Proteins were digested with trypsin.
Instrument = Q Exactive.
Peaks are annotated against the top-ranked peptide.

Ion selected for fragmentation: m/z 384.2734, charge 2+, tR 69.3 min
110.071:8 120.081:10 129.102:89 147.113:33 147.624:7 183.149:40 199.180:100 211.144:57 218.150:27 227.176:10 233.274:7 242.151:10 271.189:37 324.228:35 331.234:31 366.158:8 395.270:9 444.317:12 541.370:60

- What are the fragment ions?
  y1 (147.11); y2 (218.15); y3 (331.23); y4 (444.32); y5 (541.37); y5 2+ (271.19); b2 (227.18); b3 (324.23); y1-H2O (129.10); a2 (199.18); internal LP-CO (183.15); internal LP (211.14)

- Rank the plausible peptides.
  * LLPLLAK: probable